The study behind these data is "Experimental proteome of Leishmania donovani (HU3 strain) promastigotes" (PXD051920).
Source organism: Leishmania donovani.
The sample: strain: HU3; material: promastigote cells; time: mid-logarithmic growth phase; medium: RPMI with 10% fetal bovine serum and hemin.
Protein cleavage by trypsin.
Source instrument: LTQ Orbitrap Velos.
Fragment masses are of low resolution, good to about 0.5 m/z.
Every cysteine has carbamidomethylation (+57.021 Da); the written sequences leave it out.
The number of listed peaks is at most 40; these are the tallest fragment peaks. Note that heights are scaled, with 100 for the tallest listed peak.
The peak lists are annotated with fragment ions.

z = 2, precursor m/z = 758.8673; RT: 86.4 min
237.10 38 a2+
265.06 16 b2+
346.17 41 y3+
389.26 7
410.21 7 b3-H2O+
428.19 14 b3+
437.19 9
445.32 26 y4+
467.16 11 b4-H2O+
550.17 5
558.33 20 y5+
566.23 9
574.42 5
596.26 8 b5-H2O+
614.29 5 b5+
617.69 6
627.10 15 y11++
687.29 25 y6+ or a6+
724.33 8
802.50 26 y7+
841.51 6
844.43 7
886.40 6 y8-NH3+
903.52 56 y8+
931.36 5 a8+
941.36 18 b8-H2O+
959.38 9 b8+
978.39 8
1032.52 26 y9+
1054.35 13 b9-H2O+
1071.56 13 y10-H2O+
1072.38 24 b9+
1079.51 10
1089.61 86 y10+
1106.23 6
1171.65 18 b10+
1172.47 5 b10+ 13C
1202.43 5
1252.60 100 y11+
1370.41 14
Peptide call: TYYGETDEIVAQK (prob. 99%)
Modified residues: none; Theoretical neutral mass: 1515.7093 Da; Mass error: +7.1 ppm; Bonds covered: 8 of 12; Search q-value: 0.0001; Precursor neutral mass: 1515.720 Da; Order taken from the database: T1-Y2, D7-E8, A11-K13